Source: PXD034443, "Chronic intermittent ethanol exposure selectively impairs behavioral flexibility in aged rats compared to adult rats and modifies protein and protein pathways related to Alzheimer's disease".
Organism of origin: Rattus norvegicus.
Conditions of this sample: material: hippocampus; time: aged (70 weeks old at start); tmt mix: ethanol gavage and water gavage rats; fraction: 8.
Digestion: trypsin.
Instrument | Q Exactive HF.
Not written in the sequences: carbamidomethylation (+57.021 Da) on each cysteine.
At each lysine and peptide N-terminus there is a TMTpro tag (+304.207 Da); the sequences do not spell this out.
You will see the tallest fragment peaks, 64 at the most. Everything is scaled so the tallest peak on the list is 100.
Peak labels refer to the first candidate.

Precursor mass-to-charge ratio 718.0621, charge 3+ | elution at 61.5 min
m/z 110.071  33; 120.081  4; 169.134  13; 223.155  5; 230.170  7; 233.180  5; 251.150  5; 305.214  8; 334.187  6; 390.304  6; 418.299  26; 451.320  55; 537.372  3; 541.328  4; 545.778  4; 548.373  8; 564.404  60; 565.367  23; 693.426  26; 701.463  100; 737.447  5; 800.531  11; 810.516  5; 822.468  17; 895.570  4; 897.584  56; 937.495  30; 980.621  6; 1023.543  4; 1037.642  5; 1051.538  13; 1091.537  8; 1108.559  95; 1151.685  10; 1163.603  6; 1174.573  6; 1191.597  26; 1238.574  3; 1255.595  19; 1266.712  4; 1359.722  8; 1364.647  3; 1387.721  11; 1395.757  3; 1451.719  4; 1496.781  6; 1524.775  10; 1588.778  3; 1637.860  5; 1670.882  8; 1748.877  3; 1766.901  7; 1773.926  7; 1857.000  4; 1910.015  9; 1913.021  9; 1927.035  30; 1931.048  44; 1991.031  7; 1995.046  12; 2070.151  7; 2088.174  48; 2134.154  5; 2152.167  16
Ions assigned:
701.463 y3
1108.559 b7
564.404 y2
897.584 y5
451.320 y1
110.071 imm(H)
937.495 b5
693.426 b3
1191.597 b8-64
418.299 b1
565.367 b2
1255.595 b8
822.468 b4
2152.167 parent
1051.538 b6
800.531 y4
1387.721 b10-64
1524.775 b11-64
1151.685 y8-64
1670.882 y12-64
305.214 intact tag
1091.537 b7-17
390.304 a1
334.187 internal-PVH
980.621 y6-64
251.150 internal-HL
1037.642 y7-64
223.155 internal-HL-28
1637.860 b12-64
1266.712 y9-64
1023.543 a6
1451.719 b10
120.081 imm(F)
1588.778 b11
1395.757 y10-64
1238.574 b8-17
537.372 a2
Top hit: LFQEDNGM[Oxidation]PVHLK [0.99]
Chemical formula: C84[13C]14H156N20[15N]4O27S | Error: +0.1 ppm | Intensity explained: 73% | Bond coverage: 12 of 12 | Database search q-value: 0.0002 | Stretches of unproven order: none